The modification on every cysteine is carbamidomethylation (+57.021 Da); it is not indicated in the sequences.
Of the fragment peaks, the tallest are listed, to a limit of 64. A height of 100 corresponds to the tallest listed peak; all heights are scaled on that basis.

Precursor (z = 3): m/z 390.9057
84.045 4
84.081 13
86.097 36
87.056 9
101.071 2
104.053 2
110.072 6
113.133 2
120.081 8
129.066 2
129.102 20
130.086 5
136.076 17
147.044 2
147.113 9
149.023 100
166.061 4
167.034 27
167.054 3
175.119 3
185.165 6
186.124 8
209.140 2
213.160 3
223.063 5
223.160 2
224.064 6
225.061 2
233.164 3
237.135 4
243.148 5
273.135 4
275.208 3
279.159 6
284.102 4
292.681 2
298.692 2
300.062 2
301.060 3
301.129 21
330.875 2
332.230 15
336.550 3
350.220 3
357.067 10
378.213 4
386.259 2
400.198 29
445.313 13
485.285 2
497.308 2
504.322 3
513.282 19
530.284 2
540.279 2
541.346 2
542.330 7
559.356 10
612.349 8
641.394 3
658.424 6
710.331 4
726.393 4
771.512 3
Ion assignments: 147.11: y1 +K; 275.21: y2 +K; 332.23: y3 +G; 445.31: y4 +L; 223.16: y4(2+); 559.36: y5 +N; 658.42: y6 +V; 771.51: y7 +L; 386.26: y7(2+); 504.32: y9(2+) +HV; 336.55: y9(3+); 301.13: b2 +YH; 400.20: b3 +V; 513.28: b4 +L; 612.35: b5 +V; 726.39: b6 +N; 129.10: y1-18; 130.09: y1-17; 542.33: y5-17; 641.39: y6-17; 273.14: a2; 485.29: a4; 185.17: internal-VL-28; 186.12: internal-GK; 209.14: internal-HV-28; 213.16: internal-VL; 237.14: internal-HV; 350.22: internal-HVL; 84.08: K-17 immonium; 86.10: L/I immonium; 87.06: N immonium; 110.07: H immonium; 136.08: Y immonium
Suggested sequence: YHVLVNLGKK (prob. 99%)
Mods: none
From protein: U5 small nuclear ribonucleoprotein 200 kDa helicase (SNRNP200, O75643)
Location: 169-178
Protein's organism: Homo sapiens
Neutral mass: 1169.695 Da

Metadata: The sample analysed here came from Homo sapiens. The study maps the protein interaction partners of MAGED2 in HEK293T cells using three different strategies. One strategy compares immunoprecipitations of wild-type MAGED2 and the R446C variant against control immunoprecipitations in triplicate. Experimental condition: strain: HEK293T; material: cells. The peptides result from digestion with trypsin. The experiment used HCD for fragmentation.